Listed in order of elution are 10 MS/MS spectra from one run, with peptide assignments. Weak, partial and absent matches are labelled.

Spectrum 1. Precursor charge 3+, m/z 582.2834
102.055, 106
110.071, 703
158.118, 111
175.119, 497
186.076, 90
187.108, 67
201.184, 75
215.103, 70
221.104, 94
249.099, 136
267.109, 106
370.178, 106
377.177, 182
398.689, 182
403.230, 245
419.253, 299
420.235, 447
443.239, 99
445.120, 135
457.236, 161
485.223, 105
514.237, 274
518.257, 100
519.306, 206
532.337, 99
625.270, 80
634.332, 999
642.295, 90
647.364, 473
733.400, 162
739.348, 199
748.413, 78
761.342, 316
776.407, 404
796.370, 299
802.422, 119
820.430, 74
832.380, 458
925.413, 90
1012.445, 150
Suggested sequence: [+304.2054]-DVDVSEGPQHSDR (99%)
Explained intensity: 59%; Bonds covered: 11 of 12; From protein: Lipopolysaccharide-responsive and beige-like anchor protein (Lrba, A0A0G2JYR4); Location: 964-976
Peak annotations:
m/z 102.055: immonium E
m/z 110.071: immonium H
m/z 175.119: y1
m/z 187.108: int. VS
m/z 215.103: int. VD
m/z 370.178: y6^2+
m/z 377.177: y3
m/z 398.689: y7^2+
m/z 420.235: b1
m/z 514.237: y4
m/z 519.306: b2
m/z 625.270: y5-17
m/z 634.332: b3
m/z 642.295: y5
m/z 733.400: b4
m/z 739.348: y6
m/z 796.370: y7
m/z 802.422: b5-18
m/z 820.430: b5
m/z 925.413: y8
m/z 1012.445: y9

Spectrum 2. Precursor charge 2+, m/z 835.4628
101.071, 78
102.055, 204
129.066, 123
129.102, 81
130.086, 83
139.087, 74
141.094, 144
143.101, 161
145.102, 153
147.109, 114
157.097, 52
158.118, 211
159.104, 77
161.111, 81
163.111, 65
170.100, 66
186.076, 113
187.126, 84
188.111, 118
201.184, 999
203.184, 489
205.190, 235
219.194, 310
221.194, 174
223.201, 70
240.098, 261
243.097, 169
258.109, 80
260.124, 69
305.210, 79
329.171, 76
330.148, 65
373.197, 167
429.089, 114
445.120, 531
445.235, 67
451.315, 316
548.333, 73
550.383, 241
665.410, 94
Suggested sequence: [+42.0106]-AEQSDK[+304.2054]DVK[+304.2054] (90%)
Explained intensity: 17%; Bonds covered: 4 of 8
Peak annotations:
m/z 101.071: immonium Q
m/z 102.055: immonium E
m/z 243.097: b2
m/z 305.210: cleaved tag
m/z 451.315: y1
m/z 550.383: y2
m/z 665.410: y3

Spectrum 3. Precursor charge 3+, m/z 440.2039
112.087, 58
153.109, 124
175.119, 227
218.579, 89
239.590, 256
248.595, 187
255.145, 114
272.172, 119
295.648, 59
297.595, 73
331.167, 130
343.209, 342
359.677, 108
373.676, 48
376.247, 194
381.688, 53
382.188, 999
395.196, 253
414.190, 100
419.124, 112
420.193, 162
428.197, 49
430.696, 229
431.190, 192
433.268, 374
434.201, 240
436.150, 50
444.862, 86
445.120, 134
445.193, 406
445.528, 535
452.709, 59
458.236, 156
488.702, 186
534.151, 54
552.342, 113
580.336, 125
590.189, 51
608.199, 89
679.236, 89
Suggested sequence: no confident match

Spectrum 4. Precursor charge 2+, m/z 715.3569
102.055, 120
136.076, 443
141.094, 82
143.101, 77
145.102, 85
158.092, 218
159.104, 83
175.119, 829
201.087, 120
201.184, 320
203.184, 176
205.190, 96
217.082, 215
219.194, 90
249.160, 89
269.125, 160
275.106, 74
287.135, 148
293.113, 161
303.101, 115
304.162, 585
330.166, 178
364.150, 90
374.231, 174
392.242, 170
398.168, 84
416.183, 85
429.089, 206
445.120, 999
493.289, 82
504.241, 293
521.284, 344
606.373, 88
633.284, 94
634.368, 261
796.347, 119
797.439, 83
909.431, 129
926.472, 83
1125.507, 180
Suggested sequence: [+304.2054]-SELYEAEER (99%)
Explained intensity: 56%; Bonds covered: 7 of 8
Peak annotations:
m/z 102.055: immonium E
m/z 136.076: immonium Y
m/z 158.092: y1-17
m/z 175.119: y1
m/z 201.087: int. EA
m/z 275.106: int. YE-18
m/z 287.135: y2-17
m/z 293.113: int. YE
m/z 304.162: y2
m/z 364.150: int. YEA
m/z 392.242: b1
m/z 493.289: a2
m/z 504.241: y4
m/z 521.284: b2
m/z 606.373: a3
m/z 633.284: y5
m/z 634.368: b3
m/z 796.347: y6
m/z 797.439: b4
m/z 909.431: y7
m/z 926.472: b5

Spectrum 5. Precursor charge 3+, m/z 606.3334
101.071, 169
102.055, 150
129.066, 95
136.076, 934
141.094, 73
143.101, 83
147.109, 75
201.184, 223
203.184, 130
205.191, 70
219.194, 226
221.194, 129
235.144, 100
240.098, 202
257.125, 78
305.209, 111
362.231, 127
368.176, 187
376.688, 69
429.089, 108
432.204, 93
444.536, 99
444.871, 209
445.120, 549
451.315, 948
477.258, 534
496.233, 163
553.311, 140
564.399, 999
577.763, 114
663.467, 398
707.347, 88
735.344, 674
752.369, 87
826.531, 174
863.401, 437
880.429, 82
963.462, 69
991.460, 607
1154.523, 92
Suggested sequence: [+304.2054]-GDEEQQYVIK[+304.2054] (99%)
Explained intensity: 67%; Bonds covered: 8 of 9; From protein: E3 SUMO-protein ligase ZNF451 (Zfp451, A6IN95); Location: 775-784
Peak annotations:
m/z 101.071: immonium Q
m/z 102.055: immonium E
m/z 136.076: immonium Y
m/z 257.125: int. QQ
m/z 305.209: cleaved tag
m/z 362.231: b1
m/z 451.315: y1
m/z 477.258: b2
m/z 564.399: y2
m/z 663.467: y3
m/z 707.347: a4
m/z 735.344: b4
m/z 826.531: y4
m/z 863.401: b5
m/z 963.462: a6
m/z 991.460: b6
m/z 1154.523: b7

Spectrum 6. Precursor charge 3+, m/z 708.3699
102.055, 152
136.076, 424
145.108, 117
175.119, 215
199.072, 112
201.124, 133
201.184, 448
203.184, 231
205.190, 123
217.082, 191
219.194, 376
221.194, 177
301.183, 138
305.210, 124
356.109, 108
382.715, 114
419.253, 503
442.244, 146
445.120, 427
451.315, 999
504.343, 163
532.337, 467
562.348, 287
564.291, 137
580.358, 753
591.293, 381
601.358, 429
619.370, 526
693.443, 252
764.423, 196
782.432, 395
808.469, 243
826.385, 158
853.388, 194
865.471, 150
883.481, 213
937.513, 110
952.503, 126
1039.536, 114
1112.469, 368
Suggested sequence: [+304.2054]-NLSYTSSEEDLEK[+304.2054] (99%)
Explained intensity: 65%; Bonds covered: 10 of 12
Peak annotations:
m/z 102.055: immonium E
m/z 136.076: immonium Y
m/z 199.072: int. SE-18
m/z 201.124: int. LS
m/z 217.082: int. SE
m/z 305.210: cleaved tag
m/z 419.253: b1
m/z 451.315: y1
m/z 504.343: a2
m/z 532.337: b2
m/z 562.348: y2-18
m/z 580.358: y2
m/z 601.358: b3-18
m/z 619.370: b3
m/z 693.443: y3
m/z 764.423: b4-18
m/z 782.432: b4
m/z 808.469: y4
m/z 865.471: b5-18
m/z 883.481: b5
m/z 937.513: y5
m/z 952.503: b6-18
m/z 1039.536: b7-18

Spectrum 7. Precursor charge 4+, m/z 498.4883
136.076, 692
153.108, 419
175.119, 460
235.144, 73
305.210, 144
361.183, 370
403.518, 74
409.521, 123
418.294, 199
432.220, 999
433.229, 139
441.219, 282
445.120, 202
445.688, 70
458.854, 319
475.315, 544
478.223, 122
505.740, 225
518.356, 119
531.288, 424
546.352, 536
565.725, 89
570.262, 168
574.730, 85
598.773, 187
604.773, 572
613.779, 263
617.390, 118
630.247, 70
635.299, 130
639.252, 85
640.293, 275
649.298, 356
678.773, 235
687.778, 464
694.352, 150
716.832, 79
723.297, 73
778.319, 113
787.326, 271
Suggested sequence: [+304.2054]-VAADM[+15.9949]FADGNFNWGR (60%); else other (40%)
Peak annotations:
m/z 175.119: y1
m/z 305.210: cleaved tag
m/z 475.315: b2
m/z 518.356: a3
m/z 546.352: b3
m/z 723.297: y12^2+

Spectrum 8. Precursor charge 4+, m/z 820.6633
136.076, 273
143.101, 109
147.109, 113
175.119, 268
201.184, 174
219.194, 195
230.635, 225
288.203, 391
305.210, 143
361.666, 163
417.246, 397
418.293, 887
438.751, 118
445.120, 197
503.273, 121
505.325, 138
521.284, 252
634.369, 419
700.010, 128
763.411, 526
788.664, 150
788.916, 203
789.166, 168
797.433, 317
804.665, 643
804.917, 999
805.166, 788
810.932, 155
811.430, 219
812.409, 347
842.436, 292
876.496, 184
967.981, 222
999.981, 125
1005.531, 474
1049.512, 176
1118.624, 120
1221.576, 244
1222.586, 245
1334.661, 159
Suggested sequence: [+304.2054]-TDIELEIYGM[+15.9949]EGIPEK[+304.2054]DM[+15.9949]DERR (99%)
Explained intensity: 45%; Bonds covered: 11 of 21; From protein: RCG33491, isoform CRA_a (Zfp207, A6HHB3); Location: 73-94
Peak annotations:
m/z 136.076: immonium Y
m/z 175.119: y1
m/z 230.635: y3^2+
m/z 305.210: cleaved tag
m/z 361.666: y5^2+
m/z 503.273: b2-18
m/z 521.284: b2
m/z 634.369: b3
m/z 763.411: b4
m/z 804.665: precursor-64^4+
m/z 804.917: y10^2+
m/z 876.496: b5
m/z 967.981: y14-64^2+
m/z 999.981: y14^2+
m/z 1005.531: b6
m/z 1118.624: b7

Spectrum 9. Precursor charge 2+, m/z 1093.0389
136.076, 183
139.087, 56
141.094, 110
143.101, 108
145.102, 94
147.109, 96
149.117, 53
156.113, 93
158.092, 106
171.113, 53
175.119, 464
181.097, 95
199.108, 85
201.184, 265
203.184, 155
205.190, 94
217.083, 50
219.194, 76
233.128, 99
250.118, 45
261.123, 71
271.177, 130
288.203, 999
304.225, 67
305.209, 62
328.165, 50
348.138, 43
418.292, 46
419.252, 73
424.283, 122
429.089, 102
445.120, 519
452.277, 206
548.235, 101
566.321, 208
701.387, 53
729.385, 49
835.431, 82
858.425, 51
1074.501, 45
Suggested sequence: [+304.2054]-FNYESELYPTFSDIR (99%)
Explained intensity: 61%; Bonds covered: 8 of 14; From protein: Serine/threonine-protein kinase RIO2 (Riok2, A6KB61); Location: 277-291
Peak annotations:
m/z 136.076: immonium Y
m/z 158.092: y1-17
m/z 171.113: int. PT-28
m/z 175.119: y1
m/z 181.097: int. PT-18
m/z 199.108: int. PT
m/z 217.083: int. ES
m/z 233.128: int. YP-28
m/z 261.123: int. YP
m/z 271.177: y2-17
m/z 288.203: y2
m/z 305.209: cleaved tag
m/z 424.283: a1
m/z 452.277: b1
m/z 548.235: int. PTFSD
m/z 566.321: b2
m/z 701.387: a3
m/z 729.385: b3
m/z 835.431: y7
m/z 858.425: b4
m/z 1074.501: b6

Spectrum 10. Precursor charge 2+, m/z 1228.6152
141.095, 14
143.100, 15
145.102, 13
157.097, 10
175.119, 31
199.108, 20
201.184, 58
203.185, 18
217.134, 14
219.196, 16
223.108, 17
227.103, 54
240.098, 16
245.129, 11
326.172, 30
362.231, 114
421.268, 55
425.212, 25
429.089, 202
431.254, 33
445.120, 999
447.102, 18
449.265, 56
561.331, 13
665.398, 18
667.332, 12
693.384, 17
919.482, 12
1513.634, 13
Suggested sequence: [+304.2054]-GSPFPEVAESVQQELESYR (90%)
Explained intensity: 19%; Bonds covered: 7 of 18; From protein: Sec1 family domain-containing protein 1 (Scfd1, Q62991); Location: 326-344
Peak annotations:
m/z 175.119: y1
m/z 362.231: b1
m/z 421.268: a2
m/z 425.212: y3
m/z 431.254: b2-18
m/z 449.265: b2
m/z 665.398: a4
m/z 667.332: y5
m/z 693.384: b4
m/z 919.482: b6

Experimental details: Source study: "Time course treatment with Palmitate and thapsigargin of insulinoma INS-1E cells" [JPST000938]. Organism(s): Rattus rattus. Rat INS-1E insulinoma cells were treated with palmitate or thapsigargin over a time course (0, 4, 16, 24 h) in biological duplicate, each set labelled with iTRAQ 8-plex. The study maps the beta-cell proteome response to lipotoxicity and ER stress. Sample details: material: INS-1E insulinoma cells; strain: INS-1E. The proteins were cleaved with trypsin. The peptide ions were fragmented by HCD; the mass spectrometer was LTQ Orbitrap Velos.